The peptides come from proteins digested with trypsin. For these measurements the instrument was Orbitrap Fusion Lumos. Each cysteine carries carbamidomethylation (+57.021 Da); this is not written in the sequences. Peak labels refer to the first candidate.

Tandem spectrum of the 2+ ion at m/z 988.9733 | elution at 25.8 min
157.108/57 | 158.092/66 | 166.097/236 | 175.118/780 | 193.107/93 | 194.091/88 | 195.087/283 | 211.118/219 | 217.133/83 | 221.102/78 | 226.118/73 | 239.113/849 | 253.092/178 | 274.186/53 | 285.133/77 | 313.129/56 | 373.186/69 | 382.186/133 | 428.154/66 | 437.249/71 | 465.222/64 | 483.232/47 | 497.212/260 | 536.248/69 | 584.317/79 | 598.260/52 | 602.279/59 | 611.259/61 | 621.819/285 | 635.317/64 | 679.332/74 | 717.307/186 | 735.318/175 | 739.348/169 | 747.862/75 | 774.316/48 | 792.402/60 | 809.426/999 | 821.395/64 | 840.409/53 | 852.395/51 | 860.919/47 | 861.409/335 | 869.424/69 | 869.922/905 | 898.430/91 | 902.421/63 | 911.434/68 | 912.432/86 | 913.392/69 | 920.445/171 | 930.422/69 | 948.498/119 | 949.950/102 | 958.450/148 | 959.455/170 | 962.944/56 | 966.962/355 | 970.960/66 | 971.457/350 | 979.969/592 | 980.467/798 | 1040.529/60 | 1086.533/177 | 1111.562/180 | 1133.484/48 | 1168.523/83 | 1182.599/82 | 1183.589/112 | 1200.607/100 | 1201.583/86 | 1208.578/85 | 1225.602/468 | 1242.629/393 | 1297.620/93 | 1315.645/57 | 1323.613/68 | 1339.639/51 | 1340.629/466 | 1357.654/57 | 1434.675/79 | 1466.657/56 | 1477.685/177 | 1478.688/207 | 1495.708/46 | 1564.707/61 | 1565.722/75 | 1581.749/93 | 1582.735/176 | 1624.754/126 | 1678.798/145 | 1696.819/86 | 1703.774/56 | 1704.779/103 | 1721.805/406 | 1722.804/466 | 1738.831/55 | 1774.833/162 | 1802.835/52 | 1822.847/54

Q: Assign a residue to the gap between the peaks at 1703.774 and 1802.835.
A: The gap amounts to 99.061; the matching residue is valine (V) at residue mass 99.068.

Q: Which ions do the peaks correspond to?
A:
175.118 y1
274.186 y2
437.249 y3
584.317 y4
809.426 y6
1242.629 y9
621.819 y9^2
1357.654 y10
679.332 y10^2
747.862 y11^2
821.395 y12^2
1738.831 y13
869.922 y13^2
920.445 y14^2
239.113 b2
483.232 b4
735.318 b6
1168.523 b9
1703.774 b13
1802.835 b14
157.108 y1-18
158.092 y1-17
792.402 y6-17
948.498 y7-17
1111.562 y8-17
1225.602 y9-17
1340.629 y10-17
1477.685 y11-17
739.348 y11-17^2
1624.754 y12-17
1721.805 y13-17
861.409 y13-17^2
1822.847 y14-17
911.434 y14-18^2
221.102 b2-18
465.222 b4-18
602.279 b5-18
717.307 b6-18
211.118 a2
1774.833 a14
979.969 parent-18^2
980.467 parent-17^2
226.118 int. PQ
253.092 int. HN(deam)
285.133 int. FH
373.186 int. PQF
382.186 int. PFH
497.212 int. PFHN(deam)
536.248 int. PQFY
635.317 int. PQFYV
774.316 int. PFHN(deam)NY
1478.688 y11-17+i
1704.779 b13+i
1722.804 y13-17+i

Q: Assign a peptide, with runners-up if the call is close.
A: HTPFHN(deam)NYRPQFYVR [confident, 99%]

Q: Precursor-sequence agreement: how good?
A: Calc. m/z 988.9794, error -6.1 ppm.

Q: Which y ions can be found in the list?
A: y1, y2, y3, y4, y6, y9, y10, y11, y12, y13 and y14.